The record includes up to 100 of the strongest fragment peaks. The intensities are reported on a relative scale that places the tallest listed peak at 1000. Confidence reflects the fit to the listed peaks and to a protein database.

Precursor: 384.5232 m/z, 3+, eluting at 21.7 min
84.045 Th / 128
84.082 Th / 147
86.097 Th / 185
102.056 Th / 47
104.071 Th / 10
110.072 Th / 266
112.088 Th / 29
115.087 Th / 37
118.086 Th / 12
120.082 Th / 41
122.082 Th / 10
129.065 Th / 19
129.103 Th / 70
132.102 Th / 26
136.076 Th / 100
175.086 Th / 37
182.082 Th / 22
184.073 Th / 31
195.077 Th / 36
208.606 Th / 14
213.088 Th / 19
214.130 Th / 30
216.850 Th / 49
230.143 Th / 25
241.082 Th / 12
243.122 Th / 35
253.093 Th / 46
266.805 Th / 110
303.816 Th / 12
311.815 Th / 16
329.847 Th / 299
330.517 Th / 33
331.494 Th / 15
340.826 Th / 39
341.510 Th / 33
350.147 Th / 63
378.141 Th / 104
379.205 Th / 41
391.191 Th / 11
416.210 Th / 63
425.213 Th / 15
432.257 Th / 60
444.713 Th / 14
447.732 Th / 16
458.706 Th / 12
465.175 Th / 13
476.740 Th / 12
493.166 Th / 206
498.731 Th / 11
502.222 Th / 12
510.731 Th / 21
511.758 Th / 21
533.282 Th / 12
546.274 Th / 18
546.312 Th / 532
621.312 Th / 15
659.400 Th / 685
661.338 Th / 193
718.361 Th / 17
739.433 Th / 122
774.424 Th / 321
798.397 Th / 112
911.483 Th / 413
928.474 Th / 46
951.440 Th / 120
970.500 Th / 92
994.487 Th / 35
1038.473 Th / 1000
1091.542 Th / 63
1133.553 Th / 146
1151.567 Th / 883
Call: (pyro)-QEHDARGRSI
Match probability: 99%
Chemical formula: C46H74N18O17
Intensity explained: 36%
Species: Homo sapiens
Residues the ladder does not order: Q1-E2, A5-R6, G7-S9
Labelled peaks:
* 84.045 = a1
* 86.097 = immonium L/I
* 102.056 = immonium E
* 110.072 = immonium H
* 112.088 = immonium R-NH3
* 132.102 = y1
* 213.088 = a2
* 241.082 = b2
* 350.147 = a3
* 378.141 = b3
* 379.205 = y7-NH3 2+
* 432.257 = y4
* 447.732 = y8-NH3 2+
* 458.706 = b8-NH3 2+
* 465.175 = a4
* 493.166 = b4
* 502.222 = b9-NH3 2+
* 510.731 = b9 2+
* 511.758 = y9-H2O 2+
* 659.400 = y6
* 774.424 = y7
* 911.483 = y8

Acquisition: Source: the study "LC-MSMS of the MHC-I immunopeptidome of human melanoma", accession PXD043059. Sample: Homo sapiens. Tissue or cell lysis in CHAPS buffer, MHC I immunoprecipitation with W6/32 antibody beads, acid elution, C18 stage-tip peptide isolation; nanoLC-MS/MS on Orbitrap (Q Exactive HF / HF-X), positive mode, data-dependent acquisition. Proteolytic digestion was not part of the sample preparation.